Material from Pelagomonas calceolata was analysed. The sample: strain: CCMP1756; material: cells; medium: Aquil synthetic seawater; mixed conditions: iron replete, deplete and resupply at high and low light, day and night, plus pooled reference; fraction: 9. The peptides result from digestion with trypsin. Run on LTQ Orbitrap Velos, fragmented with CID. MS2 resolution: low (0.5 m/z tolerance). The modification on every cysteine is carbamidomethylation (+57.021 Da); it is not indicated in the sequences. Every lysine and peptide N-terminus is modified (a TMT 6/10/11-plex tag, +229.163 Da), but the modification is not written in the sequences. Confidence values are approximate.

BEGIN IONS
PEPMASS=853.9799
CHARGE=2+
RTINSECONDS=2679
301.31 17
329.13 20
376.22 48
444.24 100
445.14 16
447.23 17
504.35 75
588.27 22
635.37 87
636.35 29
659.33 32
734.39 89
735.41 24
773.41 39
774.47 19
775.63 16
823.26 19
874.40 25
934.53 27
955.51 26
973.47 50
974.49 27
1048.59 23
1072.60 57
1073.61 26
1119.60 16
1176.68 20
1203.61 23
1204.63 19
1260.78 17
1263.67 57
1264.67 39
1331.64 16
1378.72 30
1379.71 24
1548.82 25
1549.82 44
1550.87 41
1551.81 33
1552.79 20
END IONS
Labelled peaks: 376.22 -> y1; 447.23 -> y2; 504.35 -> y3; 635.37 -> y4; 734.39 -> y5; 934.53 -> y7; 1048.59 -> y8; 1119.60 -> y9; 1176.68 -> y10; 1263.67 -> y11; 1378.72 -> y12; 329.13 -> b1; 444.24 -> b2; 588.27 -> b4; 659.33 -> b5; 773.41 -> b6; 874.40 -> b7; 973.47 -> b8; 1072.60 -> b9; 1203.61 -> b10; 1331.64 -> b12; 955.51 -> b8-H2O; 301.31 -> a1; 445.14 -> b2+i; 636.35 -> y4+i; 735.41 -> y5+i; 774.47 -> b6+i; 974.49 -> b8+i; 1073.61 -> b9+i; 1204.63 -> b10+i; 1264.67 -> y11+i; 1379.71 -> y12+i
Top candidate: VDSGANTVVMGAK (0.99)
Modifications: only the fixed ones
Monoisotopic mass: 1705.9439 Da
Bonds covered: 12 of 12
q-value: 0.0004
Protein match: Eukaryotic translation initiation factor 3 subunit E (PECAL_2P20220, A0A8J2X072)
Residues: 401-413
Organism: Pelagomonas calceolata
Order not fixed by the main ion series: none